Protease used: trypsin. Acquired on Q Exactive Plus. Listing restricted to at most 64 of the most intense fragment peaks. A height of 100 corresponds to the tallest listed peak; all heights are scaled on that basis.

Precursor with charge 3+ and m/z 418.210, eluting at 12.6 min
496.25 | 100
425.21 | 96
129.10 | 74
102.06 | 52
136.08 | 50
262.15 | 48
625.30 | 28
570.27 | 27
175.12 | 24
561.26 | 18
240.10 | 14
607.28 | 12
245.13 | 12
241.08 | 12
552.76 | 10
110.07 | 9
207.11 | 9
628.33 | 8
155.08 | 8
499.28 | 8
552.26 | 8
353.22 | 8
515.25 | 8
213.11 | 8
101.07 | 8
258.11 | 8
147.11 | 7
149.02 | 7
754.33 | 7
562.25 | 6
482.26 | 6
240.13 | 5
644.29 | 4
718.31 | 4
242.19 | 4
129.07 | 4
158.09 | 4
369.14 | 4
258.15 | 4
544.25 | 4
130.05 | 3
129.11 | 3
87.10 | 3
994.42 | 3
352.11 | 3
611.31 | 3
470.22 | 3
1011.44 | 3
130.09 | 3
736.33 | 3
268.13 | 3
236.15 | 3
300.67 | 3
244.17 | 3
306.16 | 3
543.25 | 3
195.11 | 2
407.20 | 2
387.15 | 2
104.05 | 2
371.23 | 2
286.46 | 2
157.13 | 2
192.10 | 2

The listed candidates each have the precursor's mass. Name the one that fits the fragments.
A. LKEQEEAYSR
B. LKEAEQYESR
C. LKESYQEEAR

Answer: A, LKEQEEAYSR.

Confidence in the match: near certain
Annotation: 175.12 [y1], 262.15 [y2], 425.21 [y3], 213.11 [y3(2+)], 496.25 [y4], 625.30 [y5], 754.33 [y6], 1011.44 [y8], 570.27 [y9(2+)], 242.19 [b2], 371.23 [b3], 499.28 [b4], 628.33 [b5], 158.09 [y1-NH3], 245.13 [y2-NH3], 407.20 [y3-H2O], 607.28 [y5-H2O], 736.33 [y6-H2O], 994.42 [y8-NH3], 561.26 [y9-H2O(2+)], 353.22 [b3-H2O], 482.26 [b4-NH3], 611.31 [b5-NH3], 306.16 [b5-NH3(2+)], 240.10 [EQ-H2O internal], 240.13 [KE-H2O internal], 258.11 [EQ internal], 258.15 [KE internal], 369.14 [EQE-H2O internal], 387.15 [EQE internal], 515.25 [KEQE internal], 101.07 [imm(Q)], 102.06 [imm(E)], 136.08 [imm(Y)]